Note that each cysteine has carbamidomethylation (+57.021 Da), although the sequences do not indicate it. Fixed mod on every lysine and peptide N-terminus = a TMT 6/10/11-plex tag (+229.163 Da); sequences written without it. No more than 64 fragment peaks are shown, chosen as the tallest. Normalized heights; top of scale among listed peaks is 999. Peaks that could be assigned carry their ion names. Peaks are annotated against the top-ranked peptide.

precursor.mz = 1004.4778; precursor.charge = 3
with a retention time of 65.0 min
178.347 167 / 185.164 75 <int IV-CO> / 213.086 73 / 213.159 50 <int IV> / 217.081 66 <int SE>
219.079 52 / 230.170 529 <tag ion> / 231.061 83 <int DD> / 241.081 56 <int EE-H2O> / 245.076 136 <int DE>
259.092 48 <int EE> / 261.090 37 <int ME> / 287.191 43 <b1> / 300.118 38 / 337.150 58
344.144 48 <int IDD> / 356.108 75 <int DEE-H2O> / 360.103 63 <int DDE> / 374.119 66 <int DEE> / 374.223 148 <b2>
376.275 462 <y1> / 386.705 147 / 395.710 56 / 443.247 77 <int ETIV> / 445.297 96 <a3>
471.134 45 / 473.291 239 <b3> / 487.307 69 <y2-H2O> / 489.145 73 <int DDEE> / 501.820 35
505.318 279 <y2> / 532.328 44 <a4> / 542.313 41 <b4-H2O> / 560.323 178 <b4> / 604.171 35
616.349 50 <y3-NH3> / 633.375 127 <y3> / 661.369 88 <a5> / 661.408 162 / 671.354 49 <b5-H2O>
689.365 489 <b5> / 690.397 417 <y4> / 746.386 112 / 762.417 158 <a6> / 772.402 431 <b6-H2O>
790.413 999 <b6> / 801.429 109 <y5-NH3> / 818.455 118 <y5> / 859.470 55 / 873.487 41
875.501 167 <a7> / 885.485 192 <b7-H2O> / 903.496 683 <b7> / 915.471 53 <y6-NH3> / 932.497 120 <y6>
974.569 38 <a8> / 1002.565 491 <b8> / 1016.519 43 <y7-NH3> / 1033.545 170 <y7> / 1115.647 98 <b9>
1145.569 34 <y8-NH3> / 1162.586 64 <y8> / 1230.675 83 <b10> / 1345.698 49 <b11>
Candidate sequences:
#1 GSVSETIVIDDEEDMETNQGQEK | high, 99%
Elemental formula: C118[13C]8H205N29[15N]2O51S
Matched intensity: 89%
Cleavages seen: 19 of 22
Residues the ladder does not order: E12-M15

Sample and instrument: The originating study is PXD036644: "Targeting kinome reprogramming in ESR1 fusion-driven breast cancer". Species in the dataset: Homo sapiens and Mus musculus. Experimental condition: material: patient-derived xenograft tumor; clinical group: ER-positive breast cancer; fraction: 04. Protease: trypsin. Data were collected with HCD fragmentation on LTQ Orbitrap.